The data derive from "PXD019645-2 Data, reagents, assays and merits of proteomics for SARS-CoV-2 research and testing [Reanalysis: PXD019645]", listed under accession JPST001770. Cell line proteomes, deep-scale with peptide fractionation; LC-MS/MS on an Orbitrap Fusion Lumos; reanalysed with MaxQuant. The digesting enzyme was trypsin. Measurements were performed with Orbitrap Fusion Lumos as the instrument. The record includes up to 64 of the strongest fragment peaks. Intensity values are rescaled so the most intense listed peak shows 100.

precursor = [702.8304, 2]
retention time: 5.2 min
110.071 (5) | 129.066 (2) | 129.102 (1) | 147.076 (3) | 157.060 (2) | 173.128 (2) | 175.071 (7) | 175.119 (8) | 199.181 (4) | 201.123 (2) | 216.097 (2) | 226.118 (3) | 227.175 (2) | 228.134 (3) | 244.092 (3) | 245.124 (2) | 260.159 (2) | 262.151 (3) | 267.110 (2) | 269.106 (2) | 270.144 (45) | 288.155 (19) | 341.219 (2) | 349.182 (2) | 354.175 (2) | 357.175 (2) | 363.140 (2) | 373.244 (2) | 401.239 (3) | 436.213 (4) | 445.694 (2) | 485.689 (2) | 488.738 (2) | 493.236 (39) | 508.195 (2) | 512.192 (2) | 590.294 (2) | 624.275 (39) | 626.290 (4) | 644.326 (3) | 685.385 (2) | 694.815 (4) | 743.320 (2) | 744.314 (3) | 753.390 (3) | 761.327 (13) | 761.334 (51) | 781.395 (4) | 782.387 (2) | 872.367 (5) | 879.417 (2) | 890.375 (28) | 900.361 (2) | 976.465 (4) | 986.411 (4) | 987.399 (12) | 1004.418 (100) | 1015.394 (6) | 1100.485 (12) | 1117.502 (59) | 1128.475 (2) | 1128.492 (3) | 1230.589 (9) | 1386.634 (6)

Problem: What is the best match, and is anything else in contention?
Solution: SSIINEHMGSSSR (0.99)

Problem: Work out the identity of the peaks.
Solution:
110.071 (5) H immonium | 129.066 (2) none | 129.102 (1) none | 147.076 (3) a2 | 157.060 (2) b2-H2O | 173.128 (2) internal SI-CO | 175.071 (7) b2 | 175.119 (8) y1 | 199.181 (4) internal II-CO | 201.123 (2) internal SI | 216.097 (2) internal NE-CO | 226.118 (3) none | 227.175 (2) internal II | 228.134 (3) internal IN | 244.092 (3) internal NE | 245.124 (2) y2-NH3 | 260.159 (2) a3 | 262.151 (3) y2 | 267.110 (2) internal EH | 269.106 (2) internal HM | 270.144 (45) b3-H2O | 288.155 (19) b3 | 341.219 (2) internal IIN | 349.182 (2) y3 | 354.175 (2) none | 357.175 (2) internal INE | 363.140 (2) none | 373.244 (2) a4 | 401.239 (3) b4 | 436.213 (4) y4 | 445.694 (2) y8++ | 485.689 (2) none | 488.738 (2) none | 493.236 (39) y5 | 508.195 (2) none | 512.192 (2) internal NEHM | 590.294 (2) none | 624.275 (39) y6 | 626.290 (4) none | 644.326 (3) b6 | 685.385 (2) none | 694.815 (4) none | 743.320 (2) y7-H2O | 744.314 (3) y7-NH3 | 753.390 (3) none | 761.327 (13) none | 761.334 (51) y7 | 781.395 (4) none | 782.387 (2) none | 872.367 (5) y8-H2O | 879.417 (2) none | 890.375 (28) y8 | 900.361 (2) none | 976.465 (4) none | 986.411 (4) y9-H2O | 987.399 (12) y9-NH3 | 1004.418 (100) y9 | 1015.394 (6) none | 1100.485 (12) y10-NH3 | 1117.502 (59) y10 | 1128.475 (2) none | 1128.492 (3) none | 1230.589 (9) y11 | 1386.634 (6) none

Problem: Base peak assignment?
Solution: The m/z 1004.418 peak is y9, meaning the last 9 residues (NEHMGSSSR), charge 1+.